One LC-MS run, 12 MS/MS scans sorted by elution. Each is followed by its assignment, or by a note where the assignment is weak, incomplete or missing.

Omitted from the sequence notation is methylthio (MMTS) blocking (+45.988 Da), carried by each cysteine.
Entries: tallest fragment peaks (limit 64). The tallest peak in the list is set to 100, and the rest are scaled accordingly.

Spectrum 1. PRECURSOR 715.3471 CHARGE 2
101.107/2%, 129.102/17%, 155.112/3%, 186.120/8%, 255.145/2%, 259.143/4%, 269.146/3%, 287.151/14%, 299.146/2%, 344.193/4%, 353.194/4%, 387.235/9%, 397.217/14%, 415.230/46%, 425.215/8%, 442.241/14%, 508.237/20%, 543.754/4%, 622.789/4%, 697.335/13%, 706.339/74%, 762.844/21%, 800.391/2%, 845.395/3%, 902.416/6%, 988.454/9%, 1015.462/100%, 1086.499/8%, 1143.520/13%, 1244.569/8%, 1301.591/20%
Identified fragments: no assignments
Best match: no peptide assigned
Precursor neutral mass: 1428.680 Da

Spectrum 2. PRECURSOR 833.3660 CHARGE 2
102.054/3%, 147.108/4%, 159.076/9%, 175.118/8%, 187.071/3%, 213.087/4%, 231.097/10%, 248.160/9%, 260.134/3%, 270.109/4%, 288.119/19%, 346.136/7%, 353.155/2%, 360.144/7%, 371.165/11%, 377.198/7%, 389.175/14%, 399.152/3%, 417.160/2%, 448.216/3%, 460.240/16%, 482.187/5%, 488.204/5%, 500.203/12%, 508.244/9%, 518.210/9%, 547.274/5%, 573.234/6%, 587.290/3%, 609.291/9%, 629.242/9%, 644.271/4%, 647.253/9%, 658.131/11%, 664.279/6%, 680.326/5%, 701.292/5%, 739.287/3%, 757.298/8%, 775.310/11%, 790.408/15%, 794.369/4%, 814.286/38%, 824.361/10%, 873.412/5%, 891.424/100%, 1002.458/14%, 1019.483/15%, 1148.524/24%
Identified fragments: no assignments
Best match: not identified
Precursor neutral mass: 1664.717 Da

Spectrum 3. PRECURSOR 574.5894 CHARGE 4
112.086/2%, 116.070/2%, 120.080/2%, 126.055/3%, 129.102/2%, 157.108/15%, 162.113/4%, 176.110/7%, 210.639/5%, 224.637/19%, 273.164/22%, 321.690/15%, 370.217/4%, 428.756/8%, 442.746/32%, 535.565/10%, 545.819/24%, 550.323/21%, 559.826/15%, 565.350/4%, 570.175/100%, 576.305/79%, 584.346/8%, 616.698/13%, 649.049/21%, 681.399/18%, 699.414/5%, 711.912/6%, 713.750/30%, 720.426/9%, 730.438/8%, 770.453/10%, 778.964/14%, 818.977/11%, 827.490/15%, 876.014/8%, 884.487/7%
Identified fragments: no assignments
Best match: no reliable match
Precursor neutral mass: 2294.328 Da

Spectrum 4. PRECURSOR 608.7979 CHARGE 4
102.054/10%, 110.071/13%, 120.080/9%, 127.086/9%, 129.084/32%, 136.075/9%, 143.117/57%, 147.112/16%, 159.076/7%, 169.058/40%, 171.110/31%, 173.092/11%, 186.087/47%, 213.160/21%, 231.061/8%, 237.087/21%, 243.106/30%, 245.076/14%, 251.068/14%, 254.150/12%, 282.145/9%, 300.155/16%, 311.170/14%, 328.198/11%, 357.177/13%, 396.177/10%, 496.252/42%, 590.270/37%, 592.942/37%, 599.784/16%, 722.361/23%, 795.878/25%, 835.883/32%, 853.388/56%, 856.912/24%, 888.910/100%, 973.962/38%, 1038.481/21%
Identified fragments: no assignments
Best match: not identified
Precursor neutral mass: 2431.162 Da

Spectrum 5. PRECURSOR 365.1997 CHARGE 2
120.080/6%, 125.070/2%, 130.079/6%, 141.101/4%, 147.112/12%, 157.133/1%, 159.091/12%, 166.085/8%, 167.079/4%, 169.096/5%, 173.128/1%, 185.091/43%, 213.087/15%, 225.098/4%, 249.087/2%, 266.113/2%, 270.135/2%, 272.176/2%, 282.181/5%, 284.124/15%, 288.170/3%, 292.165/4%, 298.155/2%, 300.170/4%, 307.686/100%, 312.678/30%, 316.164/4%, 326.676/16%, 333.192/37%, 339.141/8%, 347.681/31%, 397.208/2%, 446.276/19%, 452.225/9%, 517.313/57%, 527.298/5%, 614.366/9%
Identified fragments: no assignments
Best match: unassigned
Precursor neutral mass: 728.385 Da

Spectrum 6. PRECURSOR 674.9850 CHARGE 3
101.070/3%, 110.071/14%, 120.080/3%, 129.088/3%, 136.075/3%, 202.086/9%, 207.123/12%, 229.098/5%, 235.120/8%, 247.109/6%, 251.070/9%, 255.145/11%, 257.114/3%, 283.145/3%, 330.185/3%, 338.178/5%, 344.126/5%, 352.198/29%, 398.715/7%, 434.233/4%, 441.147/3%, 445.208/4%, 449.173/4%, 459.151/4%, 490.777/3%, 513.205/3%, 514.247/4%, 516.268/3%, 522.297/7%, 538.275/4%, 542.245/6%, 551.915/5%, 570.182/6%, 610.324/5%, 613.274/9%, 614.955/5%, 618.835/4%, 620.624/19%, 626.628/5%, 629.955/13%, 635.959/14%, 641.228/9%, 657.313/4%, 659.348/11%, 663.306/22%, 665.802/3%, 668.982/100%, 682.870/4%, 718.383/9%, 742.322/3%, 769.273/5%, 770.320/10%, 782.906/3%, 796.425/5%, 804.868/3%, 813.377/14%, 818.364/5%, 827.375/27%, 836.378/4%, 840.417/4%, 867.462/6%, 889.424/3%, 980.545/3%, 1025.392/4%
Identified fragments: no assignments
Best match: no confident match
Precursor neutral mass: 2021.933 Da

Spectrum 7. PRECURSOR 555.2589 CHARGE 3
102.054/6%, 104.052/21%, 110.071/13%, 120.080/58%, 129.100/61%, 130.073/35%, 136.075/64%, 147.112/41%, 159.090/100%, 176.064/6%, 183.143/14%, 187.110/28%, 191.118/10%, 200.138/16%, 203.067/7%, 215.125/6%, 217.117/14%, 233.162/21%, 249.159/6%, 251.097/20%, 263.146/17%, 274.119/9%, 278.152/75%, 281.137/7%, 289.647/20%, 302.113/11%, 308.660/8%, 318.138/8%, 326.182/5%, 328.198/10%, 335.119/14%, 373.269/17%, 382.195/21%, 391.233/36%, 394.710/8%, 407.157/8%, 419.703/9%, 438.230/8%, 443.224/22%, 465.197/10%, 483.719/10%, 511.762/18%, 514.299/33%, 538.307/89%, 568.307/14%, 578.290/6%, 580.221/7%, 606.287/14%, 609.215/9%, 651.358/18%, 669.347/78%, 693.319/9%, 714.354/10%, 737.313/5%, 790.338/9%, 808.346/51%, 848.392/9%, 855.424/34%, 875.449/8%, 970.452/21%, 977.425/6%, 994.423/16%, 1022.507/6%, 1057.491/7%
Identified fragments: no assignments
Best match: no peptide assigned
Precursor neutral mass: 1662.755 Da

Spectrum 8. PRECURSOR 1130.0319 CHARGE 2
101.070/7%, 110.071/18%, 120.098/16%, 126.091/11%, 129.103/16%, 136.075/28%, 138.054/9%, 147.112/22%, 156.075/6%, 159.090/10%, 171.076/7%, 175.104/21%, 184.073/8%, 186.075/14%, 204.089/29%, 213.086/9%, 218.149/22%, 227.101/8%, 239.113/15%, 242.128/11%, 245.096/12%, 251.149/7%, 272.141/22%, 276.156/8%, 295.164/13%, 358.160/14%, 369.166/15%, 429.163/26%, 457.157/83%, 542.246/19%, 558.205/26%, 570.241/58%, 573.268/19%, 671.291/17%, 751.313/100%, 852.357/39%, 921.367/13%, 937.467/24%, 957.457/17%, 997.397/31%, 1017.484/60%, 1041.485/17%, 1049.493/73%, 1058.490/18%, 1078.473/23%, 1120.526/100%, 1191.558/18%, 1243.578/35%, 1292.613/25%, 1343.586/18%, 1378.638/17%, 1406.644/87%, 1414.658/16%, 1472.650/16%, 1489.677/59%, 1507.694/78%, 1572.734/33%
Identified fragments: no assignments
Best match: none found
Precursor neutral mass: 2258.049 Da

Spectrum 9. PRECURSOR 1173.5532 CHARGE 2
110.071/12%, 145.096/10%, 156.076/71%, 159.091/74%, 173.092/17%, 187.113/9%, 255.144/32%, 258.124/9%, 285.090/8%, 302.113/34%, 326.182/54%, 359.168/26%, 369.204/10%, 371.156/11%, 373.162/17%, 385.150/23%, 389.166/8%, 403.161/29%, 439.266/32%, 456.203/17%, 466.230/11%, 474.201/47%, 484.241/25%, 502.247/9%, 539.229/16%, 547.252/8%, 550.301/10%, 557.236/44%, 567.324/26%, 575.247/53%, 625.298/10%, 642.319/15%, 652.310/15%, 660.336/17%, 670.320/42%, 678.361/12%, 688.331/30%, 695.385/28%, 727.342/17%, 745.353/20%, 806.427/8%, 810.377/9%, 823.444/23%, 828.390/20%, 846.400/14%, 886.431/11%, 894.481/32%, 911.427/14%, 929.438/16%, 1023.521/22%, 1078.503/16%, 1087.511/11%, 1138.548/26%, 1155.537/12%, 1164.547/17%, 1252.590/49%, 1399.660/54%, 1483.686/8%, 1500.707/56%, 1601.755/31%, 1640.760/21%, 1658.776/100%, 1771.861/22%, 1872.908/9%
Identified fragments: no assignments
Best match: no reliable match
Precursor neutral mass: 2345.092 Da

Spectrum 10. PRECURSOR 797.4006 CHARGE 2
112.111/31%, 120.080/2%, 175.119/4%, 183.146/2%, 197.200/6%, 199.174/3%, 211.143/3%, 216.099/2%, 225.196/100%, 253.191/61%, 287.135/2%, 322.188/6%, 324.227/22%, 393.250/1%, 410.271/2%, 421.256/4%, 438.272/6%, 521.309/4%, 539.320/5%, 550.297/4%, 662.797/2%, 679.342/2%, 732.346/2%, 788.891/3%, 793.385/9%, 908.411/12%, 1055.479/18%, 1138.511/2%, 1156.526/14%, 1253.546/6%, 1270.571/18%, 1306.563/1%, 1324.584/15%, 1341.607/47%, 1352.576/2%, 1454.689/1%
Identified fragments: no assignments
Best match: no reliable match
Precursor neutral mass: 1592.787 Da

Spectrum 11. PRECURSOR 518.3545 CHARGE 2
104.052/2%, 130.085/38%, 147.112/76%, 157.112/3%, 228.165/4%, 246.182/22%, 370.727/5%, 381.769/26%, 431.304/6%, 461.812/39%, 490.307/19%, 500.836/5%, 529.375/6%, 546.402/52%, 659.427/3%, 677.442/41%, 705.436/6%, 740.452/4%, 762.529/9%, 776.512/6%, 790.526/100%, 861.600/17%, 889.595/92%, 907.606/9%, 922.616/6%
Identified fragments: no assignments
Best match: unassigned
Precursor neutral mass: 1034.694 Da

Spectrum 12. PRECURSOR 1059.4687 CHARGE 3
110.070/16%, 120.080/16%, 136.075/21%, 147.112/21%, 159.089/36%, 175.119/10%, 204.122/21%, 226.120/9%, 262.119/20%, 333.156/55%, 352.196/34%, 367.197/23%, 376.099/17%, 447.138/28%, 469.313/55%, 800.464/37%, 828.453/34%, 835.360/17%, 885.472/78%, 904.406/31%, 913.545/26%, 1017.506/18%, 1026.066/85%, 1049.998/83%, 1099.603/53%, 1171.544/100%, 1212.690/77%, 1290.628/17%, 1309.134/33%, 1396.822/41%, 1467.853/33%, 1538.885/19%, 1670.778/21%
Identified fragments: no assignments
Best match: not identified
Precursor neutral mass: 3175.384 Da

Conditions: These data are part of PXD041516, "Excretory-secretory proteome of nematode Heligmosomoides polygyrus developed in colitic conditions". Species sampled: Heligmosomoides polygyrus bakeri. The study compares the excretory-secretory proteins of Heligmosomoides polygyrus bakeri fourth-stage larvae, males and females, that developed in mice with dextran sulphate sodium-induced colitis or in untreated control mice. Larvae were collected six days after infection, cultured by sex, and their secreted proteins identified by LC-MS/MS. The sample: material: excretory-secretory products; time: L4 stage (6 days post infection). The sample was digested using trypsin. Instrument = LTQ Orbitrap Elite.